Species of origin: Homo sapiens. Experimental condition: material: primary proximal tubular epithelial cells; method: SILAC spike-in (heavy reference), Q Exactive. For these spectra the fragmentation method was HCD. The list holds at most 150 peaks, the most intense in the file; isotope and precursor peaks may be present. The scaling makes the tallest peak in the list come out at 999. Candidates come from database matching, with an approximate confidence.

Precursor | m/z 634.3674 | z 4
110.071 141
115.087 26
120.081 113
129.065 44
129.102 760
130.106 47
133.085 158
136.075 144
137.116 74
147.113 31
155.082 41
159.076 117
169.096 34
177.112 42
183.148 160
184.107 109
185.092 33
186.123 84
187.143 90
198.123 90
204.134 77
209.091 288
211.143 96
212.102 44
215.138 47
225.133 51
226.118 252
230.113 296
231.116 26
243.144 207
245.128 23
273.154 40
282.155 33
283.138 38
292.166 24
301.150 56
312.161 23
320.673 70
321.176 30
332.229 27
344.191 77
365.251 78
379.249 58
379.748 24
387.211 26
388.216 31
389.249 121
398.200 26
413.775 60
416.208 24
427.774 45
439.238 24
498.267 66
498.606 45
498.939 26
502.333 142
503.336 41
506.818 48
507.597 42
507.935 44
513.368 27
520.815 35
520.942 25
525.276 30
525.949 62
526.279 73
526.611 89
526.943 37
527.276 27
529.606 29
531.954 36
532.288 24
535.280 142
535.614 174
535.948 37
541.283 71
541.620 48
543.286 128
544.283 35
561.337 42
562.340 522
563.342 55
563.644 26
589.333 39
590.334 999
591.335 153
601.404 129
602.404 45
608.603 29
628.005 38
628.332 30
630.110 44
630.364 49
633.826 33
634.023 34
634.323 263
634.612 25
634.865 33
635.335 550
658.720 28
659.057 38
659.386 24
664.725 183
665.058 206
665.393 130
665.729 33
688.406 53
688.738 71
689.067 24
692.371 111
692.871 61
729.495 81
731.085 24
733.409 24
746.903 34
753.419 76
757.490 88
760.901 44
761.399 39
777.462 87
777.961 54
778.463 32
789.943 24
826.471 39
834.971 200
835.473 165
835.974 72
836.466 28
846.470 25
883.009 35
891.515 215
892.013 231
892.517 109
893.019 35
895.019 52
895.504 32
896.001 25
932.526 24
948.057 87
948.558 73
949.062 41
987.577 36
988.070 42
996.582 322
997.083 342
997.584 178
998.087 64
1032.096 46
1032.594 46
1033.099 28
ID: NKTGAAPIIDVVRSGYYKVLGKGK
P(correct): 99%
Other candidates: none in contention
Modified residues: none
Elemental formula: C115H192N32O32
Monoisotopic mass: 2533.4380 Da
Precursor mass error: +1.0 ppm
Share of listed intensity explained: 59%
Taxon: Homo sapiens
Neutral mass: 2533.440 Da
Residues the ladder does not order: N1-K2, G4-A5, R13-Y17
Marked peaks: 590.334 = b12++ | 129.102 = y1-H2O | 997.083 = y18++ isotope | 996.582 = y18++ | 230.113 = int. TGA | 226.118 = b2-NH3 | 892.013 = y16++ isotope | 891.515 = y16++ | 243.144 = b2 | 665.058 = y18+++ isotope | 834.971 = y15++ | 664.725 = y18+++ | 997.584 = y18++ 2nd isotope | 835.473 = y15++ isotope | 183.148 = int. PI-CO | 136.075 = Imm-Y | 502.333 = y5 | 665.393 = y18+++ 2nd isotope | 601.404 = y6 | 543.286 = b6 | 389.249 = y4 | 159.076 = int. TG | 892.517 = y16++ 2nd isotope | 211.143 = int. PI | 948.057 = y17++ | 777.462 = y14++ | 186.123 = y2-H2O | 729.495 = y7 | 365.251 = y7++ | 204.134 = y2 | 344.191 = b3 | 753.419 = b8 | 948.558 = y17++ isotope | 835.974 = y15++ 2nd isotope | 688.738 = y19+++ isotope | 320.673 = b7++ | 998.087 = y18++ 3rd isotope | 301.150 = int. TGAA | 777.961 = y14++ isotope | 688.406 = y19+++ | 225.133 = b2-H2O | 630.364 = precursor-NH3++++ isotope | 130.106 = y1-H2O isotope | 1032.096 = y19++ | 1032.594 = y19++ isotope | 602.404 = y6 isotope | 129.065 = int. GA | 212.102 = int. TGA-H2O | 630.110 = precursor-NH3++++ | 949.062 = y17++ 2nd isotope | 503.336 = y5 isotope | 987.577 = y18-H2O++ | 893.019 = y16++ 3rd isotope | 883.009 = y16-NH3++ | 169.096 = int. AP | 665.729 = y18+++ 3rd isotope | 778.463 = y14++ 2nd isotope | 147.113 = y1 | 321.176 = b7++ isotope | 525.276 = b6-H2O | 1033.099 = y19++ 2nd isotope | 332.229 = y3 | 231.116 = int. TGA isotope | 731.085 = y21+++ | 689.067 = y19+++ 2nd isotope | 292.166 = int. YK | 312.161 = b7-NH3++